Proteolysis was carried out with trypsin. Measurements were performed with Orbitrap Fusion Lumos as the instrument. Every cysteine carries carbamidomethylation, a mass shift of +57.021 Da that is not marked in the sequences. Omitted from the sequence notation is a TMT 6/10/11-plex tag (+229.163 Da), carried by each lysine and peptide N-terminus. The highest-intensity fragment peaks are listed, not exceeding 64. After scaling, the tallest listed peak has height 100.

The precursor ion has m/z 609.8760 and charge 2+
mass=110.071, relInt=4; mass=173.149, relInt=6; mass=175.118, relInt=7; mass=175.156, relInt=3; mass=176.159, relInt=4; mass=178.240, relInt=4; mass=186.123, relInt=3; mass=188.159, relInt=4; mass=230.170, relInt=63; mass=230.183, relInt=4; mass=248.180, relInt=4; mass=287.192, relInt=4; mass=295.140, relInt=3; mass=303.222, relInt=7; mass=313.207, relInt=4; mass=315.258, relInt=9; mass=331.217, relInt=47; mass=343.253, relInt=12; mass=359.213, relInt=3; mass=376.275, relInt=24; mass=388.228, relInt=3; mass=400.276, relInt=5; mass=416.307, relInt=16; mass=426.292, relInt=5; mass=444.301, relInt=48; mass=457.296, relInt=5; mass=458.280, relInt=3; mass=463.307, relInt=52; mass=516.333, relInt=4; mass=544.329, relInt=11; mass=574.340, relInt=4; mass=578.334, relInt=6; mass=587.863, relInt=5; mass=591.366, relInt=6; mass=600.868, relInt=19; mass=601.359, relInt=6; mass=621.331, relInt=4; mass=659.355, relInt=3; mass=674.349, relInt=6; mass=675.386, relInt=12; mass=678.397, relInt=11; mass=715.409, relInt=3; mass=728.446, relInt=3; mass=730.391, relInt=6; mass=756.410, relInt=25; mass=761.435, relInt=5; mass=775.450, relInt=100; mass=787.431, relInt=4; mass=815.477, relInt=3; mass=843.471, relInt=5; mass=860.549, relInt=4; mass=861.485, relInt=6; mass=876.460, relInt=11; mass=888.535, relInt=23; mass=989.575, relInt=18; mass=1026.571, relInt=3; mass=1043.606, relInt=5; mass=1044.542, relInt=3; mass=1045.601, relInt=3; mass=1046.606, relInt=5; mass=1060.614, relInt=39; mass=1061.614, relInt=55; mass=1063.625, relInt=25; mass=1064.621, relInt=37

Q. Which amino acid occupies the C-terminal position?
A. K (lysine).

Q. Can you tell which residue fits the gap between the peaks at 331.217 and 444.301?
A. Here the gap is 113.084, a match for leucine or isoleucine (L/I) with its residue mass of 113.084.

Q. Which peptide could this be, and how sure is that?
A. TLPSQSK
ID confidence: 0.99

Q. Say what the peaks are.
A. 230.170 (cleaved tag), 303.222 (a1), 331.217 (b1), 376.275 (y1), 388.228 (y5²⁺), 416.307 (a2), 426.292 (b2-H2O), 444.301 (b2), 463.307 (y2), 574.340 (y3-NH3), 591.366 (y3), 600.868 (precursor-H2O²⁺), 601.359 (precursor-NH3²⁺), 678.397 (y4), 775.450 (y5), 815.477 (a6), 843.471 (b6), 888.535 (y6)

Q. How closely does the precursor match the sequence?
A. Error -0.9 ppm vs. calculated m/z 609.8765.

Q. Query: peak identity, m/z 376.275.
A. The ion observed at m/z 376.275 is y1. It represents the last residue (K), charge 1+.